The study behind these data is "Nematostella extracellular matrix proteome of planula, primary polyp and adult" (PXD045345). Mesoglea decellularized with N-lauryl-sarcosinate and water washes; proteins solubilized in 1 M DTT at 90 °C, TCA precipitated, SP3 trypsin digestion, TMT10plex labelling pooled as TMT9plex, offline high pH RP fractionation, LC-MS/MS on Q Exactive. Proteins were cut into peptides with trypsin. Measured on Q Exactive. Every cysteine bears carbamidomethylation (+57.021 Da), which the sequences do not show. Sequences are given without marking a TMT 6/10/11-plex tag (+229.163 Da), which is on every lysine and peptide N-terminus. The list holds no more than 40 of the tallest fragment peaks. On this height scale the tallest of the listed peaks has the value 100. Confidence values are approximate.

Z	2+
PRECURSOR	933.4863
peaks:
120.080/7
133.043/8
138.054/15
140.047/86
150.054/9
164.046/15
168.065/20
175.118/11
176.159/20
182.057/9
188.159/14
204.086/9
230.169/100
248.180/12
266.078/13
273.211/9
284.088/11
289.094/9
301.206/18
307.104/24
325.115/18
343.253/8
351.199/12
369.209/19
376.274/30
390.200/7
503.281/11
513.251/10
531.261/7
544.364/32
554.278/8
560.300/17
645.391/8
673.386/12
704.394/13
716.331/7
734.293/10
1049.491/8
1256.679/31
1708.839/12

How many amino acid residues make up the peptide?
The peptide has 12 residues.

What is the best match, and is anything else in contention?
  AW(ox)GISCELCPAK 90%

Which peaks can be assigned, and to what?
{"whole tag": 230.169, "y3": 544.364, "y1": 376.274, "b1": 301.206, "b3": 560.300, "y4": 704.394, "b4": 673.386, "b2": 503.281, "a1": 273.211, "imm(C(cam))": 133.043, "b7": 1049.491, "a4": 645.391}

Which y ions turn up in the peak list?
y1, y3 and y4.